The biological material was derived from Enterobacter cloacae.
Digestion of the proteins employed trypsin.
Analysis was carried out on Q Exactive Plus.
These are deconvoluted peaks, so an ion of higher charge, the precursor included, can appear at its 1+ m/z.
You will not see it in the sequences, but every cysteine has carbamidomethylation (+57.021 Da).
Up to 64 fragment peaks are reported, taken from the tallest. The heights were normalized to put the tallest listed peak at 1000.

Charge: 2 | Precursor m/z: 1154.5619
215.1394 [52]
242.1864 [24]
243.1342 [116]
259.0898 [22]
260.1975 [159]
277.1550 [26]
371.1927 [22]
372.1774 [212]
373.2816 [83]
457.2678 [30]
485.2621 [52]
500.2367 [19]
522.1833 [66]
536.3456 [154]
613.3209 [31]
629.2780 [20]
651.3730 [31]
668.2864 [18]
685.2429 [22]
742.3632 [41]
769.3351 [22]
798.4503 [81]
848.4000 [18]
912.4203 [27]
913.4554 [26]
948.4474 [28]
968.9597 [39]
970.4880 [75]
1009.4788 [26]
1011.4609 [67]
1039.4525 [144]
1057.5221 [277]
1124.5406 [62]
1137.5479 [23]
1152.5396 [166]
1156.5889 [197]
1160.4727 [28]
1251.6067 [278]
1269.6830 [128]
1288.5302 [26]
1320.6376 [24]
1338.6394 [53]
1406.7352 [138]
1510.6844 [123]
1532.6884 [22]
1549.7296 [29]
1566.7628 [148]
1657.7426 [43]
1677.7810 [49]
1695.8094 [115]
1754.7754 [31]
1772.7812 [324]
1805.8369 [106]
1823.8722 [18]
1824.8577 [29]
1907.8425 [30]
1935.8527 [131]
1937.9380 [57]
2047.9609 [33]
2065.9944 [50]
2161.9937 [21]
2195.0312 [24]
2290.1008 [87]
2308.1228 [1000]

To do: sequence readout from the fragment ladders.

The precursor at m/z 1154.5619, charge 2+, has a neutral mass of 2307.109 Da.

y ladder from the C-terminus, baseline water + proton = 19.018:
y2 260.1975: +241.1797 = a gap that may be K + L/I (this step gives no order)
y3 373.2816: +113.0841 = L/I
y4 536.3456: +163.0640 = Y
y5 651.3730: +115.0274 = D
y(n) 970.4880: +319.1150 = a gap that this step does not resolve
y(n) 1057.5221: +87.0341 = S
y(n) 1156.5889: +99.0668 = V
y(n) 1269.6830: +113.0941 = L/I
y(n) 1406.7352: +137.0522 = H
y(n) 1566.7628: +160.0276 = C(+57.02)
y(n) 1695.8094: +129.0466 = E
y(n) 1823.8722: +128.0628 = Q
y(n) 2065.9944: +242.1222 = a gap that may be E + L/I, or K + N (this step gives no order)
y(n) 2195.0312: +129.0368 = E
From the final y ion to the whole peptide (MH+): 113.09 = L/I

b ladder from the N-terminus, baseline proton = 1.007:
b2 243.1342: +242.1269 = a gap that may be E + L/I, or K + N (this step gives no order)
b3 372.1774: +129.0432 = E
b4 485.2621: +113.0847 = L/I
b5 613.3209: +128.0588 = Q
b6 742.3632: +129.0423 = E
b8 1039.4525: +297.0893 = a gap that may be C(+57.02) + H (this step gives no order)
b9 1152.5396: +113.0871 = L/I
b10 1251.6067: +99.0671 = V
b11 1338.6394: +87.0327 = S
b13 1510.6844: +172.0450 = a gap that may be D + G (this step gives no order)
b14 1657.7426: +147.0582 = F
b15 1772.7812: +115.0386 = D
b16 1935.8527: +163.0715 = Y
Taking water and the last b ion from MH+ leaves 354.25 = a gap that this step does not resolve

Reading, N- to C-terminus: LEELQECHLVS[gap 172.0450]FDYL[gap 241.1797] (unresolved stretches are given as masses). Any L could be I.

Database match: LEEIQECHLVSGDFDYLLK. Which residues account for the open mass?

172.0450 Da is GD, whose residues add up to 172.048.
241.1797 Da is LK, whose residues add up to 241.179.
Total: 2307.109 Da calculated, 2307.109 Da from the precursor.

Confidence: secure
Marked peaks: 215.1394 = a2, 242.1864 = y2-H2O, 243.1342 = b2, 260.1975 = y2, 277.1550 = internal YL, 371.1927 = internal EIQ, 372.1774 = b3, 373.2816 = y3, 457.2678 = a4, 485.2621 = b4, 500.2367 = internal EEIQ, 536.3456 = y4, 613.3209 = b5, 651.3730 = y5, 742.3632 = b6, 848.4000 = y14++, 970.4880 = y8, 1011.4609 = a8, 1039.4525 = b8, 1057.5221 = y9, 1124.5406 = a9, 1152.5396 = b9, 1156.5889 = y10, 1251.6067 = b10, 1269.6830 = y11, 1320.6376 = b11-H2O, 1338.6394 = b11, 1406.7352 = y12, 1510.6844 = b13, 1549.7296 = y13-NH3, 1566.7628 = y13, 1657.7426 = b14, 1695.8094 = y14, 1754.7754 = b15-H2O, 1772.7812 = b15, 1823.8722 = y15, 1907.8425 = a16, 1935.8527 = b16, 2065.9944 = y17, 2195.0312 = y18, 2308.1228 = p